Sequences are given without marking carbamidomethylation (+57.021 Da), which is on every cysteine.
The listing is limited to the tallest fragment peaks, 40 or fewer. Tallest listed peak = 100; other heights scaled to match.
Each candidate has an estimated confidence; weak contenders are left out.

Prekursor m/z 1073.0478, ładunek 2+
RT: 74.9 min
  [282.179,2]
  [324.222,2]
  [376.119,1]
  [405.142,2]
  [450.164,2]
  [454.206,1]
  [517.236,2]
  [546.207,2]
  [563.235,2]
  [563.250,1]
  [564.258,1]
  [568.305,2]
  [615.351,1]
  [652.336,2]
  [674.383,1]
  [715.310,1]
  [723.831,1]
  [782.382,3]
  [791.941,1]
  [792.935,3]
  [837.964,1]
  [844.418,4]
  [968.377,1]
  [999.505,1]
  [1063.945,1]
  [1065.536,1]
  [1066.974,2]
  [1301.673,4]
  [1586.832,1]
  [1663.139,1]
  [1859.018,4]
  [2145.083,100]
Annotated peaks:
450.164 → b4
563.250 → b5
782.382 → y7
844.418 → b8
1301.673 → y12
1859.018 → y17
2145.083 → precursor
Peptide: GNDYLPLAPAHTLMNGFSVK
Estimated probability: 0.90
Alternatives: nothing close
Mods: none | Formula: C97H149N25O28S | Calculated monoisotopic mass: 2144.0725 Da | Error: +4.0 ppm | Matched intensity: 75% | Backbone bonds with an ion: 5 of 19 | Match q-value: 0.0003 | Protein's organism: Flavobacterium johnsoniae

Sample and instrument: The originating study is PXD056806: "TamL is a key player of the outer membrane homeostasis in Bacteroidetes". Source species: Flavobacterium johnsoniae. Experimental condition: medium: CYE medium. The protease used was trypsin. Measured on timsTOF Pro.